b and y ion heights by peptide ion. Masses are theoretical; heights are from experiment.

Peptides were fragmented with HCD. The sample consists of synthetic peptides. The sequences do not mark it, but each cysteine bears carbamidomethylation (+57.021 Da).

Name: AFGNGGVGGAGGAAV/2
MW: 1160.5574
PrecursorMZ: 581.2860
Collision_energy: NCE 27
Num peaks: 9
118.086 76 y1
189.123 100 y2
219.113 13 b2
276.134 10 b3
559.283 14 y8
788.369 10 b10
902.411 69 b12
973.449 75 b13
1044.486 34 b14

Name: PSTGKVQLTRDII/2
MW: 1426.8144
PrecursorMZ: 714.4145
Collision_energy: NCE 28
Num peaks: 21
132.102 2 y1
185.092 10 b2
343.161 7 b4
471.256 29 b5
516.314 5 y4
534.812 11 b10++
543.338 4 y9++
570.325 18 b6
592.325 56 b11++
617.362 19 y5
622.372 30 y11++
648.867 100 b12++
665.888 19 y12++
698.383 9 b7
730.446 15 y6
811.467 6 b8
858.504 36 y7
957.573 38 y8
1085.668 6 y9
1142.689 11 y10
1243.737 7 y11

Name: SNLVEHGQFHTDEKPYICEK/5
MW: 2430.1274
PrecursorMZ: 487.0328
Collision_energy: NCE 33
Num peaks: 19
147.113 57 y1
202.082 45 b2
276.155 12 y2
405.197 79 y6++
433.212 8 b8++
436.186 53 y3
469.244 19 y7++
533.766 18 y8++
549.270 53 y4
584.607 17 y14+++
630.293 63 y15+++
641.803 34 y10++
673.307 24 y16+++
706.330 12 y17+++
710.332 37 y11++
712.333 39 y5
783.867 12 y12++
809.386 100 y6
876.406 15 y14++

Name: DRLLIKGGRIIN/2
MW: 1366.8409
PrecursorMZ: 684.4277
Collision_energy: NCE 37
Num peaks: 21
133.061 18 y1
246.145 5 y2
272.135 29 b2
379.238 2 y7++
385.219 5 b3
492.322 2 y9++
498.303 10 b4
505.317 45 b9++
515.330 2 y4
561.859 18 b10++
572.352 2 y5
611.388 14 b5
618.401 98 b11++
626.914 100 y11++
629.373 20 y6
739.482 11 b6
757.468 21 y7
853.525 12 b8
870.552 19 y8
983.636 12 y9
1096.720 12 y10

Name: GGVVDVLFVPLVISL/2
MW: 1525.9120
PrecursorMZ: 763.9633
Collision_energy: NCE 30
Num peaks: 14
132.102 35 y1
214.119 27 b3
219.134 100 y2
313.187 20 b4
332.218 17 y3
428.214 31 b5
527.282 27 b6
640.366 27 b7
641.423 51 y6
740.492 20 y7
787.435 35 b8
886.503 39 b9
1096.640 14 b11
1195.708 13 b12

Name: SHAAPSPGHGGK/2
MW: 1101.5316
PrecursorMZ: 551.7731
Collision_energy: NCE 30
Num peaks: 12
225.098 100 b2
261.156 9 y3
296.135 69 b3
367.172 65 b4
398.215 3 y4
508.257 19 y11++
551.257 10 b6
552.289 97 y6
639.321 4 y7
736.374 85 y8
807.411 41 y9
878.448 74 y10

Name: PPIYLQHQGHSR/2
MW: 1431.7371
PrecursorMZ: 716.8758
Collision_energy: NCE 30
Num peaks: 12
175.119 9 y1
308.197 14 b3
456.231 8 y4
471.260 8 b4
563.281 8 y9++
619.823 8 y10++
668.349 100 y11++
721.349 22 y6
849.407 29 y7
962.492 27 y8
1125.555 30 y9
1335.692 7 y11

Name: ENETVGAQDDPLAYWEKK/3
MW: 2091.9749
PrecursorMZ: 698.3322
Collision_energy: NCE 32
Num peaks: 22
147.113 23 y1
244.093 40 b2
275.208 23 y2
373.135 9 b3
404.250 13 y3
474.183 6 b4
517.787 32 y8++
575.301 5 y9++
590.330 27 y4
632.814 9 y10++
696.843 19 y11++
732.362 21 y12++
753.393 32 y5
760.873 100 y13++
810.407 39 y14++
824.430 30 y6
860.931 29 y15++
937.514 13 y7
1034.567 73 y8
1149.594 18 y9
1264.621 21 y10
1392.679 6 y11

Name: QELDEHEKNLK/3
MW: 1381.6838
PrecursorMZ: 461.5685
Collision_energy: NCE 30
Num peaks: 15
147.113 37 y1
258.108 4 b2
260.197 12 y2
374.240 11 y3
384.722 35 y6++
449.243 39 y7++
502.335 13 y4
506.757 100 y8++
563.299 79 y9++
618.796 20 b10++
627.820 10 y10++
631.377 25 y5
768.436 9 y6
897.479 1 y7
1012.506 2 y8